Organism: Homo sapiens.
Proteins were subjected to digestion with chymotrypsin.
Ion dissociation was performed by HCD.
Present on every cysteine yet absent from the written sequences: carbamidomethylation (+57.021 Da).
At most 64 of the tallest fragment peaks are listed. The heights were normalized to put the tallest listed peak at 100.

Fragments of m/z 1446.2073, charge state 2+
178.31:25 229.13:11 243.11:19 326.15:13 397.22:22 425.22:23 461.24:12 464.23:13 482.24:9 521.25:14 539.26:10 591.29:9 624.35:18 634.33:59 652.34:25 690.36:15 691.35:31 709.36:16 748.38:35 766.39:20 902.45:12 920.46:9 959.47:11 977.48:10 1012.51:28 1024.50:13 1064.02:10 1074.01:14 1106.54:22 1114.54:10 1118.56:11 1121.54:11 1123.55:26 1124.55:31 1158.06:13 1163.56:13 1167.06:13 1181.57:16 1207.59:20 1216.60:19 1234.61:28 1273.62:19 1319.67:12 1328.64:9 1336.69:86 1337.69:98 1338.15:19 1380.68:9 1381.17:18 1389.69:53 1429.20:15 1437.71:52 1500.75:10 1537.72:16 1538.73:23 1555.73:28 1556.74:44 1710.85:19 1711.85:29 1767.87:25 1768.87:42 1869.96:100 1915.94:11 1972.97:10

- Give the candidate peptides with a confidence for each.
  {"GGPGGVGGLGGPGGFGPGGYPGGIHEVSVNQSL": "99%"}

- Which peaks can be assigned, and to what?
  243.11 int(NQ)
326.15 b5
397.22 a6
425.22 b6
461.24 y4
464.23 b7-H2O
482.24 b7
521.25 b8-H2O
539.26 b8
591.29 int(PGGIHE)
624.35 a9
634.33 b9-H2O
652.34 b9
691.35 b10-H2O
709.36 b10
748.38 b11-H2O
766.39 b11
902.45 b13-H2O
920.46 b13
959.47 b14-H2O
977.48 b14
1012.51 y9
1106.54 b15-H2O
1124.55 b15
1163.56 b16-H2O
1181.57 b16
1319.67 y13-NH3
1328.64 b31-NH3++
1336.69 y13
1337.69 y13 isotope
1437.71 parent-NH3++
1537.72 b20-H2O
1538.73 b20-H2O isotope
1555.73 b20
1556.74 b20 isotope
1710.85 y17
1711.85 y17 isotope
1767.87 y18
1768.87 y18 isotope

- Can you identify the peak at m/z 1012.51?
  mz=1012.51; ion=y9; description=the last 9 residues (HEVSVNQSL), charge 1+

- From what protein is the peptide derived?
  Keratin, type II cytoskeletal 2 epidermal (KRT2, P35908), residues 127 to 159.